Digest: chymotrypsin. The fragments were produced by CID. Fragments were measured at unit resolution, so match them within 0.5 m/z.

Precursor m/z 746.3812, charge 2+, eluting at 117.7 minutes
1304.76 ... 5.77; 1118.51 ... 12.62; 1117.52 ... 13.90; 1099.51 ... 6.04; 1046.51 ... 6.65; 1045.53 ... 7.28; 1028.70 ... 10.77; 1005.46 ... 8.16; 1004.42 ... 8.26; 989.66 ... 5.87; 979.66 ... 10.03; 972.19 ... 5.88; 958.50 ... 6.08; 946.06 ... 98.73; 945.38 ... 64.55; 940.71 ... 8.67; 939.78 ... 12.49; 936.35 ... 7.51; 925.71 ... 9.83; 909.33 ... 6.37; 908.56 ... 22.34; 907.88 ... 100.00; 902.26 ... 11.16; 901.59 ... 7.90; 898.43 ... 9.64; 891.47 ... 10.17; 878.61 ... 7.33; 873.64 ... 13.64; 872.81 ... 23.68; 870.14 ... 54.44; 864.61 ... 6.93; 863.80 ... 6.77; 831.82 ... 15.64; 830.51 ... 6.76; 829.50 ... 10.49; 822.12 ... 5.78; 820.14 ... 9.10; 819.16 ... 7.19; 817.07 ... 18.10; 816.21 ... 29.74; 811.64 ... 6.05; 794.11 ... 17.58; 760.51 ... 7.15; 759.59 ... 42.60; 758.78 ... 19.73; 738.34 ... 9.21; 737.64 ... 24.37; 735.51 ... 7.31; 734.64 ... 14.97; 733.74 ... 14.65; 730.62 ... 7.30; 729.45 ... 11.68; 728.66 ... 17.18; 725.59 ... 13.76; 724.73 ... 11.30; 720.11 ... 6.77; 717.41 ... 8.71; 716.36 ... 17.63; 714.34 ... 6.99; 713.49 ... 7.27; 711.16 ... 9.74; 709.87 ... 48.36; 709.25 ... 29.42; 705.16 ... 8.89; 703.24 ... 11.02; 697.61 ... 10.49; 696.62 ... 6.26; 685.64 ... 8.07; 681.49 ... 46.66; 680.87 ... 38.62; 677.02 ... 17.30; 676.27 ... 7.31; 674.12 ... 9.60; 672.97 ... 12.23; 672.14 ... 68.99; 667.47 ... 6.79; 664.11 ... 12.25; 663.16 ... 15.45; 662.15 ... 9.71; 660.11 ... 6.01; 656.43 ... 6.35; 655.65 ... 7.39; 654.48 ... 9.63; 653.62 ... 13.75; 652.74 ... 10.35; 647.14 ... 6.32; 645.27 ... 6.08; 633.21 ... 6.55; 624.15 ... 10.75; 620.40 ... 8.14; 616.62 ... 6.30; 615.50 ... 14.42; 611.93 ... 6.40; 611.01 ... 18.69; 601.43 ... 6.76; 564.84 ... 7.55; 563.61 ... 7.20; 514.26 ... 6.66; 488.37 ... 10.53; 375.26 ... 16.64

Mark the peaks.
375.26: y3 +SRL, 488.37: y4 +I, 601.43: y5 +L, 716.36: y6 +D, 829.50: y7 +L, 958.50: y8 +E, 1045.53: y9 +S, 663.16: b6, 891.47: b8 +LD, 1004.42: b9 +L, 1117.52: b10 +I, 680.87: b12++ +SR, 645.27: b6-H2O, 1099.51: b10-H2O, 737.64: precursor-H2O++, 717.41: y6 iso1, 830.51: y7 iso1

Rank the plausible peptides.
  TDTESELDLISRL 0.99

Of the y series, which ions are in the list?
y3, y4, y5, y6, y7, y8 and y9.